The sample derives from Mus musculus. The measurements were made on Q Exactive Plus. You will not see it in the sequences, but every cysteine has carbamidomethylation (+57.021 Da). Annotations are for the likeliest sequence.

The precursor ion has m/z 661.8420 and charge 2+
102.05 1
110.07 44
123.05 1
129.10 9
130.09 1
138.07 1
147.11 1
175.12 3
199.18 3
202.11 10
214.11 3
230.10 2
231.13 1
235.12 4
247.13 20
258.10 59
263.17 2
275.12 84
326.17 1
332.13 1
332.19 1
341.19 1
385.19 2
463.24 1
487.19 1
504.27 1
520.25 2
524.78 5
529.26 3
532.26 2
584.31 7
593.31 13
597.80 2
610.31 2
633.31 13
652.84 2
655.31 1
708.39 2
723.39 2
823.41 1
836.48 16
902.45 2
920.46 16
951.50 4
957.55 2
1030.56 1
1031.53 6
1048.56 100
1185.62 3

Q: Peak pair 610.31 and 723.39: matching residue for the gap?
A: The two peaks differ by 113.08; this matches leucine or isoleucine (L/I), residue mass 113.08.

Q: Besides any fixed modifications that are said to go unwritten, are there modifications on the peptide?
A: The answer is no.

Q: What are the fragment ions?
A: 147.11: y1 +K; 463.24: y3 +CR; 610.31: y4 +F; 723.39: y5 +I; 836.48: y6 +L; 951.50: y7 +D; 1048.56: y8 +P; 524.78: y8^2; 1185.62: y9 +H; 593.31: y9^2; 275.12: b2 +HH; 129.10: y1-18; 130.09: y1-17; 1031.53: y8-17; 584.31: y9-18^2; 247.13: a2; 652.84: p-18^2; 235.12: HP internal; 326.17: PDL internal; 110.07: H immonium

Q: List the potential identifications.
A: HHPDLIFCRK
Confidence: very high, 99%